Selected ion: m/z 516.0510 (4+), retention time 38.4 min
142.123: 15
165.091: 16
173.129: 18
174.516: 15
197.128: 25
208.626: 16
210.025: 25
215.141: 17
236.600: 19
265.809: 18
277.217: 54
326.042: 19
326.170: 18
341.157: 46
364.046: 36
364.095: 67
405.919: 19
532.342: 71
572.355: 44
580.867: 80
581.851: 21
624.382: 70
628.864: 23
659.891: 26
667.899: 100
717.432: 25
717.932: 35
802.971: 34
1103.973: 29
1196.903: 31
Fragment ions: 532.342 y9++; 580.867 y10++ +P; 624.382 y11++ +S; 667.899 y12++ +S; 717.432 y13++ +V; 802.971 y15++ +GN; 215.141 b2 +IT; 572.355 y10-NH3++; 197.128 b2-H2O; 326.170 b3-H2O; 717.932 y13++ isotope
Interpretation: ITELGNVSSPPSKIPLRPR (confidence 0.90)
Modified residues: none | Elemental formula: C91H157N27O27 | Calculated mass: 2060.1742 Da | Error: +0.3 ppm | Share of listed intensity explained: 50% | Bond coverage: 7 of 18 | Measured neutral mass: 2060.175 Da

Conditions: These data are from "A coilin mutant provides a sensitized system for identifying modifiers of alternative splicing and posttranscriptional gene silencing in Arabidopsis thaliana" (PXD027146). The sample was taken from Arabidopsis thaliana. Conditions of this sample: strain: Col-0; material: seedlings; time: 2 weeks old. Digested with trypsin. Instrument and fragmentation method: Q Exactive, HCD.